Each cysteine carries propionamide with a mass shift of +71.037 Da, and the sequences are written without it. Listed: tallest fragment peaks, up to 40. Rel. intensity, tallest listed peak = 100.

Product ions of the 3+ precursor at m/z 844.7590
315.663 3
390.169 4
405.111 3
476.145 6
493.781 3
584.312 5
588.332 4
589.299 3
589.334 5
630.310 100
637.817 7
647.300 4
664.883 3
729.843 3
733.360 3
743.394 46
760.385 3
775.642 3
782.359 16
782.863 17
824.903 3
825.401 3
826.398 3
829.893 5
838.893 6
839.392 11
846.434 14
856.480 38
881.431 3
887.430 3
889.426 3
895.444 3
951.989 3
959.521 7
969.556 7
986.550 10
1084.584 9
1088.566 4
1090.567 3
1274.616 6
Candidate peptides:
1. AKPYEGSILEADCDILIPAAS(+27.99)EK [fairly high, 85%]
PTMs: formylation on S21 | Chemical formula: C111H178N26O39S | Precursor mass error: +3.4 ppm | Share of listed intensity explained: 83% | Bonds covered: 11 of 22 | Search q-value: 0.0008 | Protein's organism: Homo sapiens | Observed mass: 2531.255 Da | Residues the ladder does not order: A1-E5, G6-S7, A11-D12, P18-K23
Assignments:
315.663 3 y6^2
390.169 4 int PYE
405.111 3 unknown
476.145 6 int ADCD
493.781 3 unknown
584.312 5 unknown
588.332 4 unknown
589.299 3 b5
589.334 5 unknown
630.310 100 y6
637.817 7 b12^2
647.300 4 int PYEGSI
664.883 3 unknown
729.843 3 unknown
733.360 3 b7
743.394 46 y7
760.385 3 unknown
775.642 3 unknown
782.359 16 b14^2
782.863 17 b14^2 13C
824.903 3 unknown
825.401 3 unknown
826.398 3 unknown
829.893 5 b15-18^2
838.893 6 b15^2
839.392 11 b15^2 13C
846.434 14 b8
856.480 38 y8
881.431 3 unknown
887.430 3 unknown
889.426 3 unknown
895.444 3 b16^2
951.989 3 b17^2
959.521 7 b9
969.556 7 y9
986.550 10 unknown
1084.584 9 y10
1088.566 4 b10
1090.567 3 unknown
1274.616 6 b12

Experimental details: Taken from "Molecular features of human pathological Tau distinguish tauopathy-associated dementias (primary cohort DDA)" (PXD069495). Taxon: Homo sapiens. Sample conditions: material: cerebral cortex; clinical group: chronic traumatic encephalopathy; extract: sarkosyl-insoluble fraction. The protein sample was treated with trypsin for digestion. Spectra from timsTOF Pro.